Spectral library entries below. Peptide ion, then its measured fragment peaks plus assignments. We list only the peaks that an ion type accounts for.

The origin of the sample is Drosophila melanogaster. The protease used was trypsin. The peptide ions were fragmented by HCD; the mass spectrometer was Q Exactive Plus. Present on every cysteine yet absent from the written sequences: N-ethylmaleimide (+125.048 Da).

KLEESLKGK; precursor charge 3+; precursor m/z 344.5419
84.045 <5> immonium E-H2O,
84.082 <100> immonium K-NH3,
86.097 <57> immonium L/I,
101.108 <3> a1,
102.056 <12> immonium E,
129.103 <44> y1-H2O,
130.086 <4> y1-NH3,
147.113 <17> y1,
186.124 <4> y2-H2O,
204.135 <15> y2,
225.160 <3> b2-NH3,
242.186 <3> b2,
266.677 <8> y5 2+,
314.219 <3> y3-H2O,
322.193 <5> y6-H2O 2+,
332.229 <10> y3,
338.866 <67> parent-NH3 3+,
354.201 <3> b3-NH3,
386.714 <14> y7-H2O 2+,
395.718 <3> y7 2+,
443.256 <3> b8 2+,
443.749 <5> y8-NH3 2+,
445.314 <4> y4,
452.261 <25> y8 2+,
483.246 <3> b4-NH3,
532.346 <6> y5,
643.378 <3> y6-H2O,
661.388 <14> y6,
790.429 <5> y7
Assignment confidence: 0.99

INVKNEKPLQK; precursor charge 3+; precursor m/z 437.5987
101.072 <3> immonium Q,
129.103 <60> y1-H2O,
130.086 <11> y1-NH3,
147.113 <18> y1,
183.149 <4> int(PL-CO),
186.124 <17> int(NV-CO),
200.139 <6> a2,
211.108 <7> b2-NH3,
211.144 <4> int(PL),
214.119 <6> int(NV),
228.135 <28> b2,
228.171 <5> int(VK),
243.158 <10> y4 2+,
257.161 <5> y2-H2O,
258.145 <6> y2-NH3,
275.172 <9> y2,
327.203 <3> b3,
339.203 <8> int(PLQ),
388.255 <3> y3,
399.904 <12> y10 3+,
431.594 <3> parent-H2O 3+,
431.923 <9> parent-NH3 3+,
467.299 <3> y4-H2O,
483.790 <3> y8-H2O 2+,
484.284 <3> y8-NH3 2+,
485.309 <46> y4,
492.796 <33> y8 2+,
500.284 <7> int(KNEK),
533.322 <3> y9-H2O 2+,
533.821 <3> y9-NH3 2+,
534.322 <3> y9-NH3 2+ isotope,
542.330 <41> y9 2+,
569.344 <3> b5,
590.347 <6> y10-H2O 2+,
590.839 <30> y10-NH3 2+,
599.352 <100> y10 2+,
613.405 <5> y5,
742.445 <5> y6,
838.481 <3> y7-H2O,
839.464 <5> y7-NH3,
856.490 <21> y7,
923.530 <3> b8,
984.586 <6> y8
Assignment confidence: 0.99

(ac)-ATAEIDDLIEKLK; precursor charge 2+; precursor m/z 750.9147
129.102 <26> y1-H2O,
130.086 <13> y1-NH3,
145.097 <9> int(TA-CO),
147.113 <34> y1,
173.092 <20> int(TA),
187.108 <11> a2,
197.092 <41> b2-H2O,
201.087 <26> int(AE),
215.103 <59> b2,
258.145 <14> a3,
260.197 <20> y2,
268.129 <87> b3-H2O,
286.140 <100> b3,
302.135 <31> int(TAE),
388.292 <22> y3,
397.172 <19> b4-H2O,
415.183 <96> b4,
517.335 <22> y4,
528.266 <24> b5,
543.823 <16> y9 2+,
599.341 <8> y10-H2O 2+,
608.346 <21> y10 2+,
630.418 <15> y5,
643.864 <32> y11 2+,
694.388 <43> y12 2+,
741.907 <25> parent-H2O 2+,
743.502 <20> y6,
758.316 <9> b7,
858.529 <27> y7,
871.402 <9> b8,
973.557 <88> y8,
1086.641 <75> y9,
1197.680 <8> y10-H2O,
1215.683 <53> y10,
1286.722 <18> y11
Assignment confidence: 0.99

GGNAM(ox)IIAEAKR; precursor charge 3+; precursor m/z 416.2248
87.056 <100> a2,
115.051 <59> b2,
158.093 <14> y1-NH3,
172.072 <12> int(GN),
175.119 <24> y1,
186.088 <11> int(NA),
187.629 <23> y3 2+,
199.181 <16> int(II-CO),
219.080 <20> int(AM(ox)),
227.176 <8> int(II),
229.093 <22> b3,
233.132 <16> int(M(ox)I-CO),
243.146 <10> y4-H2O 2+,
261.126 <8> int(M(ox)I),
287.669 <24> y5 2+,
300.130 <10> b4,
332.163 <8> int(AM(ox)I),
340.196 <8> y9 3+,
344.211 <36> y6 2+,
374.210 <8> int(M(ox)II),
374.251 <19> y3,
400.753 <57> y7 2+,
410.550 <8> parent-NH3 3+,
410.884 <8> parent-NH3 3+ isotope,
430.139 <8> b5-NH3,
442.272 <15> y8-CH4SO 2+,
474.271 <32> y8 2+,
477.790 <20> y9-CH4SO 2+,
503.294 <32> y4,
509.790 <35> y9 2+,
543.220 <11> b6-NH3,
558.298 <12> y10-NH3 2+,
566.813 <11> y10 2+,
574.331 <99> y5,
687.415 <52> y6,
800.499 <27> y7
Assignment confidence: 0.99

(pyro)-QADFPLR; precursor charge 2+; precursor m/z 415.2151
70.066 <6> immonium P,
84.045 <2> a1,
86.097 <31> immonium L/I,
88.040 <5> immonium D,
120.081 <100> immonium F,
155.082 <6> a2,
175.119 <16> y1,
183.077 <7> b2,
183.149 <1> int(PL-CO),
211.144 <1> int(PL),
235.108 <11> int(DF-CO),
263.102 <1> int(DF),
266.666 <3> y4 2+,
270.108 <1> a3,
288.203 <6> y2,
298.104 <8> b3,
367.245 <2> y3-H2O,
368.229 <2> y3-NH3,
385.256 <83> y3,
532.325 <5> y4,
647.352 <2> y5
Assignment confidence: 0.99

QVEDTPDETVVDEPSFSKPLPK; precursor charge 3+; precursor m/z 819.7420
200.140 <45> a2,
211.108 <17> b2-NH3,
217.082 <10> int(DT),
228.134 <23> b2,
244.166 <29> y2,
245.077 <18> int(ED),
340.150 <11> b3-NH3,
342.130 <12> int(PDE),
454.303 <20> y4,
455.177 <12> b4-NH3,
500.795 <37> y9 2+,
556.225 <35> b5-NH3,
556.311 <11> y10-H2O 2+,
622.829 <10> y11 2+,
672.365 <14> y12 2+,
813.736 <50> parent-H2O 3+,
836.945 <10> y15 2+,
903.529 <11> y8,
942.983 <100> y17 2+,
993.507 <21> y18 2+,
997.410 <20> b9-H2O,
1000.583 <76> y9,
1051.022 <19> y19 2+,
1096.479 <17> b10-H2O,
1106.538 <10> y20-H2O 2+,
1115.544 <33> y20 2+,
1129.626 <22> y10,
1244.653 <47> y11,
1343.723 <35> y12
Assignment confidence: 0.99